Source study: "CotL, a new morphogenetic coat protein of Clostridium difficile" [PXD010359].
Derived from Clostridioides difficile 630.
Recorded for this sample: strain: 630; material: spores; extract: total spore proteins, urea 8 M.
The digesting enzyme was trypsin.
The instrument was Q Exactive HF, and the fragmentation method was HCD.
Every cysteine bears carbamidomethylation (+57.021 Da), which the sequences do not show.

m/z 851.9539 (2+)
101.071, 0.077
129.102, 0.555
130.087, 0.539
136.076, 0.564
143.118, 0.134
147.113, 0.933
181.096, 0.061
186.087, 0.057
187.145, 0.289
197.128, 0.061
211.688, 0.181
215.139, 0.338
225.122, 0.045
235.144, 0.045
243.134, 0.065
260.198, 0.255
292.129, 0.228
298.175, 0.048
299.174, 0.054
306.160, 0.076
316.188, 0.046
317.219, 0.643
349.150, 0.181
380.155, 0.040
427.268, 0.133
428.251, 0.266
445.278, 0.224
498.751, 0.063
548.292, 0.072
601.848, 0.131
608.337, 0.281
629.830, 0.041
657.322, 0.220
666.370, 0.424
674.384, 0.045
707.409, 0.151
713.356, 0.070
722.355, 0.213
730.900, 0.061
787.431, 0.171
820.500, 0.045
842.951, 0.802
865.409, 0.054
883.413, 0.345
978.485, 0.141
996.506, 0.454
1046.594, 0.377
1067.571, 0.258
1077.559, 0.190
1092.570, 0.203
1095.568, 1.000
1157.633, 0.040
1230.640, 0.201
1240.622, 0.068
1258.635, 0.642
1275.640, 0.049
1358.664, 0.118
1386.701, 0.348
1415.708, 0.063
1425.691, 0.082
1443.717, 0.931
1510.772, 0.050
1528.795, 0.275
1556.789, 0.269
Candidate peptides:
1. EIEERPEIVYQGIK (0.99)
Modifications: none; Chemical formula: C76H123N19O25; Calculated mass: 1701.8938 Da; Error: -0.3 ppm; Bond coverage: 12 of 13; Organism: Clostridioides difficile; Order not fixed by the main ion series: P6-E7
Annotated peaks:
101.071, 0.077 = Q immonium
129.102, 0.555 = y(1)-18
130.087, 0.539 = y(1)-17
136.076, 0.564 = Y immonium
143.118, 0.134 = ?
147.113, 0.933 = y(1)
181.096, 0.061 = ?
186.087, 0.057 = QG internal
187.145, 0.289 = ?
197.128, 0.061 = ?
211.688, 0.181 = ?
215.139, 0.338 = a(2)
225.122, 0.045 = b(2)-18
235.144, 0.045 = ?
243.134, 0.065 = b(2)
260.198, 0.255 = y(2)
292.129, 0.228 = YQ internal
298.175, 0.048 = ?
299.174, 0.054 = QGI internal
306.160, 0.076 = ?
316.188, 0.046 = ?
317.219, 0.643 = y(3)
349.150, 0.181 = YQG internal
380.155, 0.040 = ?
427.268, 0.133 = y(4)-18
428.251, 0.266 = y(4)-17
445.278, 0.224 = y(4)
498.751, 0.063 = b(8)^2+
548.292, 0.072 = b(9)^2+
601.848, 0.131 = y(10)^2+
608.337, 0.281 = y(5)
629.830, 0.041 = b(10)^2+
657.322, 0.220 = b(5)
666.370, 0.424 = y(11)^2+
674.384, 0.045 = ?
707.409, 0.151 = y(6)
713.356, 0.070 = b(12)-18^2+
722.355, 0.213 = b(12)^2+
730.900, 0.061 = y(12)^2+
787.431, 0.171 = y(13)^2+
820.500, 0.045 = y(7)
842.951, 0.802 = p-18^2+
865.409, 0.054 = b(7)-18
883.413, 0.345 = b(7)
978.485, 0.141 = b(8)-18
996.506, 0.454 = b(8)
1046.594, 0.377 = y(9)
1067.571, 0.258 = a(9)
1077.559, 0.190 = b(9)-18
1092.570, 0.203 = ?
1095.568, 1.000 = b(9)
1157.633, 0.040 = ?
1230.640, 0.201 = a(10)
1240.622, 0.068 = b(10)-18
1258.635, 0.642 = b(10)
1275.640, 0.049 = ?
1358.664, 0.118 = ?
1386.701, 0.348 = b(11)
1415.708, 0.063 = ?
1425.691, 0.082 = b(12)-18
1443.717, 0.931 = b(12)
1510.772, 0.050 = ?
1528.795, 0.275 = a(13)
1556.789, 0.269 = b(13)